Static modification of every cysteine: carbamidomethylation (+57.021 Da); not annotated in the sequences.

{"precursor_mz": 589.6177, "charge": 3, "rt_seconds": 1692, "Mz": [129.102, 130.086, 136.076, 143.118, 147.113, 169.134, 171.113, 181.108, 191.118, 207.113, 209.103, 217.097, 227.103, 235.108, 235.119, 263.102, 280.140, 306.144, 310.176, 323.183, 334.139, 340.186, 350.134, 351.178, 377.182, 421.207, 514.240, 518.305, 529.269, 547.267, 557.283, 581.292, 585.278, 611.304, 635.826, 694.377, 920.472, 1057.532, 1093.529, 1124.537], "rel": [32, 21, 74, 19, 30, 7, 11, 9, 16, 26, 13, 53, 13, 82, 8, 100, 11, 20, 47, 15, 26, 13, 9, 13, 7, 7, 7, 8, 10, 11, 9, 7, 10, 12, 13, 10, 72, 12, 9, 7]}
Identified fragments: {"y1": 147.113, "y2": 310.176, "y5": 581.292, "y6": 694.377, "y8": 920.472, "y9": 1057.532, "y9(2+)": 529.269, "y12(2+)": 635.826, "b2": 263.102, "b3": 334.139, "y1-H2O": 129.102, "y1-NH3": 130.086, "y3-H2O": 421.207, "a2": 235.108, "a3": 306.144, "int AH-CO": 181.108, "int AH": 209.103, "int PE": 227.103, "int HP": 235.119, "int AAH": 280.140, "int PEL": 340.186, "int DAY": 350.134, "int AAAH": 351.178, "int AYAA": 377.182, "int PELAAE": 611.304, "imm Y": 136.076}
Top hit: FDAYAAAHPELAAEYK (confident)
Mods: none
Chemical formula: C82H115N19O25
Theoretical neutral mass: 1765.8312 Da
Mass error: +0.1 ppm
Bond coverage: 9 of 15
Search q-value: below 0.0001
From protein: Transketolase (tktA, B6EMW0)
Residues: 311-326
Taxon: Aliivibrio salmonicida
Measured neutral mass: 1765.831 Da

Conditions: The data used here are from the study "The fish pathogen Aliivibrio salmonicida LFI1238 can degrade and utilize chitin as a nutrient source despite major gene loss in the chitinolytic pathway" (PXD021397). The sample comes from Aliivibrio salmonicida LFI1238. Conditions of this sample: strain: LFI1238; medium: minimal medium with 1% beta-chitin as sole carbon source; time: mid-exponential phase. Enzyme: trypsin. How were the spectra acquired? On Q Exactive, using HCD.